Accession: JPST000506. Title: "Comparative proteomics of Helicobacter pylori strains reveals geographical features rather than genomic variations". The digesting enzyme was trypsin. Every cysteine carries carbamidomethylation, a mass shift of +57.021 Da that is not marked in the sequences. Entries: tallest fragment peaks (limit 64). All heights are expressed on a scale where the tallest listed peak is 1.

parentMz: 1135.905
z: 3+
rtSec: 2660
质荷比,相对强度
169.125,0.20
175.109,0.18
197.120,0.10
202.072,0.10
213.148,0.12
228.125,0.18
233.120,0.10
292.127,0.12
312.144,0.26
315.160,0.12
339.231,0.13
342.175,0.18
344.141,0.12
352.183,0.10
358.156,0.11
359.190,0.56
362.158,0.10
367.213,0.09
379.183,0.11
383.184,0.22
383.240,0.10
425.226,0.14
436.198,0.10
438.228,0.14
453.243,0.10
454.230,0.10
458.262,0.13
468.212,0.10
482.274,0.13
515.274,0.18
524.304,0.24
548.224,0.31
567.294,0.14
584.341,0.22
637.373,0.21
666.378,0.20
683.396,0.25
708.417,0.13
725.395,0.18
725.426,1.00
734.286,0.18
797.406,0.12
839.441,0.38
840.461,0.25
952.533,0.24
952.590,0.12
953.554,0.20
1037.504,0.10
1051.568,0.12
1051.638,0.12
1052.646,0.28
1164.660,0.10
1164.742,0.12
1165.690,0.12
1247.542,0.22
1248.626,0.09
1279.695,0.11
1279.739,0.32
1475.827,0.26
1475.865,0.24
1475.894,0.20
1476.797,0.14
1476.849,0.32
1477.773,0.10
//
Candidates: {"GIVSNIVPVADMPYTADGEPVDIVLN[Deamidated]PLGVPSR": 0.60}
Precursor neutral mass: 3404.693 Da
Fragment annotation:
  725.426 y7
  1476.849 y14
  840.461 y8
  683.396 b7
  584.341 b6
  666.378 b7-17
  953.554 y9
  342.175 y3-17
  708.417 y7-17
  1165.690 y11
  453.243 b5-18
  454.230 b5-17